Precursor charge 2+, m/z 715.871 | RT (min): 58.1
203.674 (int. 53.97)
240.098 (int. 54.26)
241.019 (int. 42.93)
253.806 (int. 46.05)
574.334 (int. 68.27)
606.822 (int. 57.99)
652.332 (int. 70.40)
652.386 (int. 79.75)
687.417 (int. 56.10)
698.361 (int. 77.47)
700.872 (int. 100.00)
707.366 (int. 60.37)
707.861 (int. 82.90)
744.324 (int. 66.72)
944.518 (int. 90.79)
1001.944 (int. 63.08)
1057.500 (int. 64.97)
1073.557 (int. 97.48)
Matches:
- SNREQEIAQISR, 90%
Formula: C57H99N21O22
Calculated monoisotopic mass: 1429.7274 Da
Intensity explained: 47%
Bonds covered: 4 of 11
Observed mass: 1429.727 Da
Residues the ladder does not order: S1-R3, Q5-E6, A8-R12
What each peak is:
* 1073.557 = y9
* 944.518 = y8
* 707.861 = prec-17^2+ iso1
* 574.334 = y5
* 744.324 = b6
* 707.366 = prec-17^2+
* 606.822 = y10-17^2+
* 687.417 = y6

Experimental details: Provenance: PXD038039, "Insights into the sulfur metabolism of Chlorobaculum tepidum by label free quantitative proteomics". Species of origin: Chlorobaculum tepidum TLS. The sample: material: whole cell lysate; time: 40 hours post incubation. The proteins had been digested by trypsin. For these spectra the fragmentation method was HCD.